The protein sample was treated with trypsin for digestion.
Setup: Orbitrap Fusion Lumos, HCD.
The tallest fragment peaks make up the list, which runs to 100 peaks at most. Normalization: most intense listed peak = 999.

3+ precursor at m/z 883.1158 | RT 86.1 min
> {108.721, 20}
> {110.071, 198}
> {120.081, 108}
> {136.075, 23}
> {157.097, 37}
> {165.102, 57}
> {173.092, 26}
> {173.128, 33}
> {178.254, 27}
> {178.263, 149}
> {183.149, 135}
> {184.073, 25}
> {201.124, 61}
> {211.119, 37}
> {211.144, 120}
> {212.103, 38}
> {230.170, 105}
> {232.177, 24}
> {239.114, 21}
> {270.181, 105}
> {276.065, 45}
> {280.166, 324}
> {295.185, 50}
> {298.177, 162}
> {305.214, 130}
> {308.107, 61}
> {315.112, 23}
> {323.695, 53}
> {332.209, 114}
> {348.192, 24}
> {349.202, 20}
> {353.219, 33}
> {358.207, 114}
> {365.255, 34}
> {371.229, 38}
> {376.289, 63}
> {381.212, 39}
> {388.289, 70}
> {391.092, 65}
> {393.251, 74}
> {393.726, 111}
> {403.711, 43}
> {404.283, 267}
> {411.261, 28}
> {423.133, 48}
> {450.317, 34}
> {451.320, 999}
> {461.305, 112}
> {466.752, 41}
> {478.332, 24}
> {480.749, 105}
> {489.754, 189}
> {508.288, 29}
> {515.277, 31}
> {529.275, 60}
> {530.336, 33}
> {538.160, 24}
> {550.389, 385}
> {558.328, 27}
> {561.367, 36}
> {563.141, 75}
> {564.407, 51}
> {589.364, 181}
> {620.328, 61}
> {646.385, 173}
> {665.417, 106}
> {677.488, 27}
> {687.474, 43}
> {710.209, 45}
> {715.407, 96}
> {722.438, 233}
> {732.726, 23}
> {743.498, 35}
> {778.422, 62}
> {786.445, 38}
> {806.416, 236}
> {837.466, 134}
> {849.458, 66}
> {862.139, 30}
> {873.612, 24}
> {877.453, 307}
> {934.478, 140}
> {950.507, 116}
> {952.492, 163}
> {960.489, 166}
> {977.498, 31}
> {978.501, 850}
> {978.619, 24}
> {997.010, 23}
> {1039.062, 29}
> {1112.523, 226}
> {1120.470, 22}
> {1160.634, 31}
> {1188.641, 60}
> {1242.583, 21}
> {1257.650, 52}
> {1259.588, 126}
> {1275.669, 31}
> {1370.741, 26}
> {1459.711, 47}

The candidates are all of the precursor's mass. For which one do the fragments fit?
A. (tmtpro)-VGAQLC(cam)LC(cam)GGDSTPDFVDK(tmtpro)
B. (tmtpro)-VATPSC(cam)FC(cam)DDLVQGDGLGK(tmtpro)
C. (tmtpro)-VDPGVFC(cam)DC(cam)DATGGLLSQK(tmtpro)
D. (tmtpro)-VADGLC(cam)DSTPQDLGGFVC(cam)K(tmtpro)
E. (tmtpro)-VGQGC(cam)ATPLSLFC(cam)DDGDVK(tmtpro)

The answer is (tmtpro)-VGQGC(cam)ATPLSLFC(cam)DDGDVK(tmtpro), option E. The counts of b and y ions that match are 4 for A, 2 for B, 2 for C, 2 for D and 18 for E.

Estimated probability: 0.99
Peak annotations: 120.081 [imm(F)], 173.092 [internal AT], 173.128 [internal LS-CO], 183.149 [internal PL-CO], 201.124 [internal LS], 211.144 [internal PL], 276.065 [internal C(cam)D], 280.166 [internal PLS-H2O], 298.177 [internal PLS], 305.214 [intact tag], 308.107 [internal FC(cam)], 348.192 [internal SLF], 376.289 [a1], 391.092 [internal C(cam)DD], 404.283 [b1], 411.261 [internal PLSL], 423.133 [internal FC(cam)D], 451.320 [y1], 461.305 [b2], 538.160 [internal FC(cam)DD], 550.389 [y2], 558.328 [internal PLSLF], 561.367 [a3], 589.364 [b3], 646.385 [b4], 665.417 [y3], 722.438 [y4], 778.422 [a5], 806.416 [b5], 837.466 [y5], 849.458 [a6], 877.453 [b6], 934.478 [y6-H2O], 950.507 [a7], 952.492 [y6], 960.489 [b7-H2O], 978.501 [b7], 1112.523 [y7], 1188.641 [b9], 1257.650 [b10-H2O], 1259.588 [y8], 1275.669 [b10], 1370.741 [b11-H2O], 1459.711 [y10]